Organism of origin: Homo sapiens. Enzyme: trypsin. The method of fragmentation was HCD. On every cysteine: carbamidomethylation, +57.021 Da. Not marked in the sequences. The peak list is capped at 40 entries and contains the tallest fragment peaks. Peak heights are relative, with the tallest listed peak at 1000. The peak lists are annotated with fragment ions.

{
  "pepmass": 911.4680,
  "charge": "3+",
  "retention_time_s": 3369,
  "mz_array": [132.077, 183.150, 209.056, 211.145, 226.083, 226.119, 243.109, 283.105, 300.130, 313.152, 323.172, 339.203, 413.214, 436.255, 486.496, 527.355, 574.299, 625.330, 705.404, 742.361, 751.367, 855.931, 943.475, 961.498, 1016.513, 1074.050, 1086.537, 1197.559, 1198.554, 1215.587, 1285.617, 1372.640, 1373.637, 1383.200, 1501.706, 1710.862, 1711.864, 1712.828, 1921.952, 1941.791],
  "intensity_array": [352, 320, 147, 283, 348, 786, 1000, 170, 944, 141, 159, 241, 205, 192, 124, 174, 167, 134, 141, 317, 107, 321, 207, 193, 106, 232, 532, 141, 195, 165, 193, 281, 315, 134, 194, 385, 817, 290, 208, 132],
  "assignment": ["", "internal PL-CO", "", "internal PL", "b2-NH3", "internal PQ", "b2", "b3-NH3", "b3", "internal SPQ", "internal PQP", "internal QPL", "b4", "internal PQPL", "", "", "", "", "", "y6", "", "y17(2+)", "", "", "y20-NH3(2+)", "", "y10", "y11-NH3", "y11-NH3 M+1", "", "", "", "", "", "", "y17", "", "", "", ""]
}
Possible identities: {"NQGLSSPQPLPLGASAQGSSLGQCHLK": "90%"}
Molecular formula: C115H190N36O39S
Calculated monoisotopic mass: 2731.3712 Da
Precursor mass error: +4.0 ppm
Intensity explained: 59%
Cleavages seen: 6 of 26
Neutral mass: 2731.382 Da